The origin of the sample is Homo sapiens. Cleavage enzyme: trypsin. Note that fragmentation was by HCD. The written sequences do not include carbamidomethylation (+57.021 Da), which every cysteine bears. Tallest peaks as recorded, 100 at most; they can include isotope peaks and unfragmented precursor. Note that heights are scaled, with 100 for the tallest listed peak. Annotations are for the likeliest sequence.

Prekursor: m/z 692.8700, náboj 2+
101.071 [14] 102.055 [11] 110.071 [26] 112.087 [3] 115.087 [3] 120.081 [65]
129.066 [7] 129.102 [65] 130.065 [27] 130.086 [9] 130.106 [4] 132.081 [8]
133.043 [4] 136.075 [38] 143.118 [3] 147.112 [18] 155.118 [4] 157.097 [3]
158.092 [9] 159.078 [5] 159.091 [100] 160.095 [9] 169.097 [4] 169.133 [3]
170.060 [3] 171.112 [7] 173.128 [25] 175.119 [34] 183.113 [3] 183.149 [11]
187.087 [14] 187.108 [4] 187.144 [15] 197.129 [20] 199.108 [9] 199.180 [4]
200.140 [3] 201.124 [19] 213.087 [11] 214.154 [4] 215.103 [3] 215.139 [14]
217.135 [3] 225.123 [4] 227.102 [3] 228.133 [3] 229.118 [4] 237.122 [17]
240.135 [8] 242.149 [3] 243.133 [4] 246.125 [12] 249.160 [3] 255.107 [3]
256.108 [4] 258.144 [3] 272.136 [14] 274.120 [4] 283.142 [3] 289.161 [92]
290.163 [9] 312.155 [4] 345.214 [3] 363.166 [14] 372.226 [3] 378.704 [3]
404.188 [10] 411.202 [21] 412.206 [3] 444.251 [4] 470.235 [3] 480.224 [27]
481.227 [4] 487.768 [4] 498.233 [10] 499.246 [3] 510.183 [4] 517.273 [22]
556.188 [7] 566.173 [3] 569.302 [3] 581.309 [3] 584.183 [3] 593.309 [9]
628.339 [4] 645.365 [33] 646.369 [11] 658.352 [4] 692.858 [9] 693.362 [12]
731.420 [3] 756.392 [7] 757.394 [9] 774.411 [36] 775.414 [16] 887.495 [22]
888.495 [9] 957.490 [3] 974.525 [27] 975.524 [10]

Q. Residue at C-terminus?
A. Arginine, symbol R.

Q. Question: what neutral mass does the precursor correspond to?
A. The value is 1383.725 Da, the product of (m/z − 1.00728) and 2.

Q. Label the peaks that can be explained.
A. y1 +R (175.119), y2 +N (289.161), y3 +D (404.188), y4 +L (517.273), y5 +K (645.365), y6 +E (774.411), y7 +L (887.495), y7++ (444.251), y8 +S (974.525), y8++ (487.768), b2 +[Gln->pyro-Glu]-QI (225.123), b3 +W (411.202), b4 +S (498.233), y1-NH3 (158.092), y2-NH3 (272.136), y5-NH3 (628.339), y6-H2O (756.392), y6-H2O++ (378.704), y8-NH3 (957.490), b4-H2O (480.224), b5-H2O (593.309), a2 (197.129), int SL-CO (173.128), int SL-H2O (183.113), int SL (201.124), int LE-CO (215.139), int LD (229.118), int EK-H2O (240.135), int LE (243.133), int WS-CO (246.125), int WS-H2O (256.108), int EK (258.144), int WS (274.120), imm(Q) (101.071), imm(E) (102.055), imm(R-NH3) (112.087), imm(W) (159.091), imm(W) isotope (160.095), y2 isotope (290.163), b3 isotope (412.206), b4-H2O isotope (481.227), y5 isotope (646.369), y6 isotope (775.414), y7 isotope (888.495), y8 isotope (975.524)

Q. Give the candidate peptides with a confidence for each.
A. [Gln->pyro-Glu]-QIWSLEKLDNR
Confidence: strong

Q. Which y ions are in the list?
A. y1, y2, y3, y4, y5, y6, y7 and y8.

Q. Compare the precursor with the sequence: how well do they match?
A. The calculated m/z equals 692.8646; accordingly, the error equals +7.8 ppm.